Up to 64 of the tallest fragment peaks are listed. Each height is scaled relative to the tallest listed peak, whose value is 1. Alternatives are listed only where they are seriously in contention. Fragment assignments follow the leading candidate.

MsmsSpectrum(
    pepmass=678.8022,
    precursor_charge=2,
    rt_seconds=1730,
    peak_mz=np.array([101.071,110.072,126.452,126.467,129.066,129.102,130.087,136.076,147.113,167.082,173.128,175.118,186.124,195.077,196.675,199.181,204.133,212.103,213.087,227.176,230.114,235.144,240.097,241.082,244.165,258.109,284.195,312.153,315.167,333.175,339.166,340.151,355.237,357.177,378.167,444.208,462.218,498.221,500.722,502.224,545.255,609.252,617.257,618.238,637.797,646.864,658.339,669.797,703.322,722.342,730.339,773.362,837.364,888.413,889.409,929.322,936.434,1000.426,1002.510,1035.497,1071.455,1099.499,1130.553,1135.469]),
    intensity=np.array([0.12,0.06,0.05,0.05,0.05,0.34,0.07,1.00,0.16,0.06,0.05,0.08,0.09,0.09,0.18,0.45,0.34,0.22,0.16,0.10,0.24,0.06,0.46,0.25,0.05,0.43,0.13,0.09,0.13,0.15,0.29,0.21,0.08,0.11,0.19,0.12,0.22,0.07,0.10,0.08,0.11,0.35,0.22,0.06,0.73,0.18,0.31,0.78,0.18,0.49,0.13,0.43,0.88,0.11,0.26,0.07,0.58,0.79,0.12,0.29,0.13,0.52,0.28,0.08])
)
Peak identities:
| m/z | ion |
|---|---|
| 147.113 | y1 |
| 204.133 | y2 |
| 333.175 | y3 |
| 462.218 | y4 |
| 609.252 | y5 |
| 722.342 | y6 |
| 837.364 | y7 |
| 1000.426 | y8 |
| 500.722 | y8²⁺ |
| 1099.499 | y9 |
| 258.109 | b2 |
| 357.177 | b3 |
| 129.102 | y1-H2O |
| 130.087 | y1-NH3 |
| 186.124 | y2-H2O |
| 315.167 | y3-H2O |
| 444.208 | y4-H2O |
| 545.255 | y5-CH4SO |
| 658.339 | y6-CH4SO |
| 773.362 | y7-CH4SO |
| 936.434 | y8-CH4SO |
| 1035.497 | y9-CH4SO |
| 240.097 | b2-H2O |
| 241.082 | b2-NH3 |
| 339.166 | b3-H2O |
| 340.151 | b3-NH3 |
| 502.224 | b4-H2O |
| 617.257 | b5-H2O |
| 618.238 | b5-NH3 |
| 730.339 | b6-H2O |
| 1135.469 | b9-H2O |
| 101.071 | a1 |
| 230.114 | a2 |
| 669.797 | p-H2O²⁺ |
| 378.167 | VYD internal |
| 136.076 | Y immonium |
Putative IDs:
1. QEVYDLM[Oxidation]EEGK	99%
Mods: oxidation on M7 | Formula: C57H89N13O23S | Monoisotopic mass: 1355.5915 Da | Precursor mass error: -1.2 ppm | Explained intensity: 73% | Bond coverage: 9 of 10 | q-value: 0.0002 | Protein match: alcohol dehydrogenase (SMACR_02442, A0A8S8ZTK0) | Protein's organism: Sordaria macrospora | Measured neutral mass: 1355.590 Da | Peptide ends: one end was not made by the enzyme | Residues whose order the peaks leave open: Q1-E2

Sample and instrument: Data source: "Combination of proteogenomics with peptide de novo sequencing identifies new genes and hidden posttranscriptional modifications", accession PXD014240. Sample from Sordaria macrospora. Enzyme: trypsin.